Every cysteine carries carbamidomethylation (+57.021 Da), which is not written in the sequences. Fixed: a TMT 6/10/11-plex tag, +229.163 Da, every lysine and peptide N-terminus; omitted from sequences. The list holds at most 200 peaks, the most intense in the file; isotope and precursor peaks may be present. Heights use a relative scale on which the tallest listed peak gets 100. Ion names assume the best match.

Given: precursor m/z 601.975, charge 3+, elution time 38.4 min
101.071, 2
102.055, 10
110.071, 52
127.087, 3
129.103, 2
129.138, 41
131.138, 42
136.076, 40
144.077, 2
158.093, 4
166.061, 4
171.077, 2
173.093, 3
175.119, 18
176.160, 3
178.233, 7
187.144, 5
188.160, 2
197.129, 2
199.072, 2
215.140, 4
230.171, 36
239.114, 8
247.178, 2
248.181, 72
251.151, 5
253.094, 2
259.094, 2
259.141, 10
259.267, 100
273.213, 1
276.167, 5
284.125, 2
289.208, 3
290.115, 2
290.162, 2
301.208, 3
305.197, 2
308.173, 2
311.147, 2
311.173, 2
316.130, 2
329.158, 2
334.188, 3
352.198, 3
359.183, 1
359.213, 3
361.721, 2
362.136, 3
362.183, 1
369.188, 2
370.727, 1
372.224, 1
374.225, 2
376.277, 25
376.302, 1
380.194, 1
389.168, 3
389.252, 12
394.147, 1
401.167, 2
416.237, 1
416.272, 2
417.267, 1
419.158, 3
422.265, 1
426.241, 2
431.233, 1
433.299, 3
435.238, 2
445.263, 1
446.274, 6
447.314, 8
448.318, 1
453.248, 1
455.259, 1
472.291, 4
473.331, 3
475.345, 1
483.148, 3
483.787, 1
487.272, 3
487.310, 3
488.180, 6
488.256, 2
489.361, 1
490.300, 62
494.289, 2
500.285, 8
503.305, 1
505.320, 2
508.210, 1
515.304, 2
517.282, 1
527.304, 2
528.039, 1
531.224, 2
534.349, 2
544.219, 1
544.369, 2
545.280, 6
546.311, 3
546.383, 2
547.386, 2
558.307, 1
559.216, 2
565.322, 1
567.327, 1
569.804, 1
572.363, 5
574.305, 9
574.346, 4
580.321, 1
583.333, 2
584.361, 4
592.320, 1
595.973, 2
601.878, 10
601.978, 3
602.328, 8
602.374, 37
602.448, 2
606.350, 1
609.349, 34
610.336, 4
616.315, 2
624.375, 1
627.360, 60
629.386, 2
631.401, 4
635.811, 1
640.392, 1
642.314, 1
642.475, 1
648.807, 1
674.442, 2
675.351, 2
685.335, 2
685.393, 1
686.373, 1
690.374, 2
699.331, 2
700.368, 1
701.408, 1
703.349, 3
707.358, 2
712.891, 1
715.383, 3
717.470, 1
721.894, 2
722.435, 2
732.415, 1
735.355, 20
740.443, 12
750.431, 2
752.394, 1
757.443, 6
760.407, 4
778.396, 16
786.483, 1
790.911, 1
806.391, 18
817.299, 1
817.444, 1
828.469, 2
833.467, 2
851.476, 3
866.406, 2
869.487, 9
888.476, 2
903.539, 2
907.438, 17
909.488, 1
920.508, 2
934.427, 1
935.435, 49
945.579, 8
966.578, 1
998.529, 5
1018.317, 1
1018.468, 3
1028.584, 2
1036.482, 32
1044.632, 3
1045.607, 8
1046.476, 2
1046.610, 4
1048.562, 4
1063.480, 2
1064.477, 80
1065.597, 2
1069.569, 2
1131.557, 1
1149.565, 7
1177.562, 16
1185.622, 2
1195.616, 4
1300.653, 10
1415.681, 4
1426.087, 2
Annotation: b8+ at 1064.48; y4+ at 490.30; y5+ at 627.36; H immonium at 110.07; b7+ at 935.44; reporter at 131.14; reporter at 129.14; Y immonium at 136.08; tag ion at 230.17; y5-H2O+ at 609.35; a8+ at 1036.48; b5+ at 735.36; y1+ at 175.12; b6+ at 806.39; a7+ at 907.44; b9+ at 1177.56; a6+ at 778.40; y6+ at 740.44; y3+ at 389.25; E immonium at 102.06; y2-NH3+ at 259.14; y7+ at 869.49; internal HT at 239.11; a9+ at 1149.57; y2+ at 276.17; internal TI-CO at 187.14; y8+ at 998.53; internal IH at 251.15; y11-H2O+ at 1195.62; y1-NH3+ at 158.09; internal TI at 215.14; y4-H2O+ at 472.29; y5-NH3+ at 610.34; b11+ at 1415.68; y7-H2O+ at 851.48; precursor+++ at 601.98; internal IHT-H2O at 334.19; internal IHT at 352.20; a5+ at 707.36; internal TI-H2O at 197.13; y6-H2O++ at 361.72; precursor-H2O+++ at 595.97; y9+ at 1069.57; b8-H2O+ at 1046.48; internal EE at 259.09; b11-H2O++ at 699.33; y7-H2O++ at 426.24; y6-H2O+ at 722.44; y3-NH3+ at 372.22; internal EIH-H2O at 362.18; internal EIH at 380.19; y6++ at 370.73; internal HTIT at 453.25; b10-H2O++ at 648.81; y10-H2O++ at 569.80
Top candidate: Q[Ammonia-loss]SYGSAEEIHTITR
How sure: medium
Neutral mass: 1802.903 Da

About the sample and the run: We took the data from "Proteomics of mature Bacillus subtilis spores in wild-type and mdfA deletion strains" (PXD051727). Sample: Bacillus subtilis PY79. The sample: strain: PY79; material: mature spores; extract: high pH reversed-phase peptide fraction; fraction: 2. Proteolysis: trypsin. Run on Orbitrap Fusion.